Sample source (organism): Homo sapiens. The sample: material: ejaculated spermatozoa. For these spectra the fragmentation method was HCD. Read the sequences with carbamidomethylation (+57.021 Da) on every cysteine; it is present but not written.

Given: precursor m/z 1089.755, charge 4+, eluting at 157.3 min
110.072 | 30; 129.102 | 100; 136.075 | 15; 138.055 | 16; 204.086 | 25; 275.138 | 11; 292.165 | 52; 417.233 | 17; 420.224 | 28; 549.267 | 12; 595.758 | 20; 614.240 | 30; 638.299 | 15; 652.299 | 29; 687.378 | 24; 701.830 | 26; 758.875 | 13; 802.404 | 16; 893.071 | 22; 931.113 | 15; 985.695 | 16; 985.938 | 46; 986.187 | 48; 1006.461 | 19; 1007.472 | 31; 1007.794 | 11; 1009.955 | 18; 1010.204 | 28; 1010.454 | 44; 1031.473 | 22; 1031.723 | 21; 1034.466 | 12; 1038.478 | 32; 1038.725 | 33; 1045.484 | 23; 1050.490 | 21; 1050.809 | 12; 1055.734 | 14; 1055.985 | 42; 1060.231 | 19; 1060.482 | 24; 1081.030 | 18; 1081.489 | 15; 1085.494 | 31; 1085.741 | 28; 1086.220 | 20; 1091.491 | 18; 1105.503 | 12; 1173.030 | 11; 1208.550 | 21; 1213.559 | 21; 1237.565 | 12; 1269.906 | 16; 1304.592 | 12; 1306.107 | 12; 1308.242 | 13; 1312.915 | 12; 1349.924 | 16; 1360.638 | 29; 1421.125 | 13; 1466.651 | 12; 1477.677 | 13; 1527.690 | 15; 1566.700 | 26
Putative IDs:
* YKQESSESHNIVITEHEVAQDDHLTQ(+0.98)QYNEDRNPIST - 0.45
* YKQESSESHNIVITEHEVAQDDHLTQQ(+0.98)YNEDRNPIST - 0.45
* YKQESSESHNIVITEHEVAQ(+0.98)DDHLTQQYNEDRNPIST - 0.05
Positional isomers that this scan does not fully resolve.
Protein match: Semenogelin-2 (SEMG2, Q02383)
Position in protein: 546-582
Species: Homo sapiens
Ion assignments for the first candidate:
y4: 417.233
y6: 687.378
y7: 802.404
y9: 1045.484
y10: 1208.550
y13: 1566.700
y20^2+: 1173.030
y21^2+: 1237.565
y24^2+: 1421.125
y25^2+: 1477.677
y33^3+: 1269.906
y34^3+: 1312.915
b2: 292.165
b3: 420.224
b4: 549.267
b4^2+: 275.138
b10^2+: 595.758
b11^2+: 652.299
b12^2+: 701.830
b17^2+: 1006.461
b23^3+: 893.071
b26^3+: 1007.472
p-17^4+: 1085.494
imm H: 110.072
imm Y: 136.075
p-17^4+ 13C: 1085.741